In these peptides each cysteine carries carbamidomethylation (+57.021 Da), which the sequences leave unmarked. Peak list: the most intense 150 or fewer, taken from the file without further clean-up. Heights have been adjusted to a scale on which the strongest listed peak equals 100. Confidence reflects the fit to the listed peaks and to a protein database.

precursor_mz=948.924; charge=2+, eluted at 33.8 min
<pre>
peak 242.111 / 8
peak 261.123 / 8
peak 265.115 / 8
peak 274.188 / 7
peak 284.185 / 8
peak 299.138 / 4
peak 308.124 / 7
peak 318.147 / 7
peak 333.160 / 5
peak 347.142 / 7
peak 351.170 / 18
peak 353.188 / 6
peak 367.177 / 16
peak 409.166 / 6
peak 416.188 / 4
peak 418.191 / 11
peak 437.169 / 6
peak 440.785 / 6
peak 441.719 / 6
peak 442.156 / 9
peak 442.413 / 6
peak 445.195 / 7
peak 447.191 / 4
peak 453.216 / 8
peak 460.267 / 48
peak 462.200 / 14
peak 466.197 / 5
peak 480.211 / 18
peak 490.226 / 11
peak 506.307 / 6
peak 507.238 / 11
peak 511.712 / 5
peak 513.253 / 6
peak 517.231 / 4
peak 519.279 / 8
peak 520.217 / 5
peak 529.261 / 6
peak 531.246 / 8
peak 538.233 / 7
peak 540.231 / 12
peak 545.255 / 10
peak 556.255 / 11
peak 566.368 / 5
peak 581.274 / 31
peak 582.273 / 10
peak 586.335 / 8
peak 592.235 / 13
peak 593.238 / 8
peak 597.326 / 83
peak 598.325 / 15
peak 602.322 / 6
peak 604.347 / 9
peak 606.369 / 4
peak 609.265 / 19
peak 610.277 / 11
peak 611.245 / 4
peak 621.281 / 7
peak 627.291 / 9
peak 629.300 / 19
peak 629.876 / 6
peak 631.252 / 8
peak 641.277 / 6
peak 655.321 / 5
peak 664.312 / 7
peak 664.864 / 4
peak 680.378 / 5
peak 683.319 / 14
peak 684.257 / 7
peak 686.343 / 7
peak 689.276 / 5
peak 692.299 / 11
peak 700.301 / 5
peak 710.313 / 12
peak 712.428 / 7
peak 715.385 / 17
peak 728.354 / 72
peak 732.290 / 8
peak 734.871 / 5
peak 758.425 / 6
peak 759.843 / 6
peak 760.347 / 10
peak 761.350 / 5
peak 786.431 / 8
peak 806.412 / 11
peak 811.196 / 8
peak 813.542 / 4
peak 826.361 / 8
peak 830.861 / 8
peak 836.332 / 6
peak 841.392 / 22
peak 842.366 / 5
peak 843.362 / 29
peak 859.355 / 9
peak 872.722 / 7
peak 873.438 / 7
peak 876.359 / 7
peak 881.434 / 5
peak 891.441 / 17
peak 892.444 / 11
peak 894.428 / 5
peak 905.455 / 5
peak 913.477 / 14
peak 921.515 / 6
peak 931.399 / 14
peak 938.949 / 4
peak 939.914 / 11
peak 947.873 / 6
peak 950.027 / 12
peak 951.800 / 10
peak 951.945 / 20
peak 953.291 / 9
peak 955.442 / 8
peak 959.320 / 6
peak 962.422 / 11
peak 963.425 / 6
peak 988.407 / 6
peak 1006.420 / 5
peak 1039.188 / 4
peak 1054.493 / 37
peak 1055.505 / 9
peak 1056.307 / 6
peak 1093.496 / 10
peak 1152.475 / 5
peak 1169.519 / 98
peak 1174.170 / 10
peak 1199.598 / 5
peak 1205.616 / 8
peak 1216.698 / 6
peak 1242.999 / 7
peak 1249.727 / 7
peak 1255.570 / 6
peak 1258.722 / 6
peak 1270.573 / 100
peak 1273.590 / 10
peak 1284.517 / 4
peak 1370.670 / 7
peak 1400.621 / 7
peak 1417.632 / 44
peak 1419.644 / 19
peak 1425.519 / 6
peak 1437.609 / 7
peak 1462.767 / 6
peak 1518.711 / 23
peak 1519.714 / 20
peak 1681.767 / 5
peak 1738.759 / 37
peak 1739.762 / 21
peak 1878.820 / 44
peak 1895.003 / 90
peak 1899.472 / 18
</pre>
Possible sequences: {"ASGYTFTS(fo)YYMHWVR": "90%"}
Molecular formula: C89H117N21O24S
Explained intensity: 43%
Bonds covered: 12 of 14
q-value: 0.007
Measured neutral mass: 1895.833 Da
Order not fixed by the main ion series: A1-S2, V14-R15
Ion assignments: 1270.57 y9; 1169.52 y8; 597.33 y4; 728.35 y5; 460.27 y3; 1417.63 y10; 1054.49 y7; 1738.76 y13; 843.36 b8; 1518.71 y11; 841.39 y12 2+; 1739.76 y13 isotope; 1519.71 y11 isotope; 609.27 b6-H2O; 480.21 b5; 891.44 y6; 598.33 y4 isotope; 462.20 b5-H2O; 710.31 b7-H2O; 892.44 y6 isotope; 939.91 precursor-H2O 2+; 760.35 y11 2+ isotope; 1055.51 y7 isotope; 274.19 y2; 308.12 int SGY; 1400.62 y10-NH3; 759.84 y11 2+; 988.41 b9-H2O; 1006.42 b9; 1152.48 y8-NH3; 1681.77 y12

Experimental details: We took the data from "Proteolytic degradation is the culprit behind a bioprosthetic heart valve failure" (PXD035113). Sample: Homo sapiens. The digestion used trypsin. Acquired on maXis.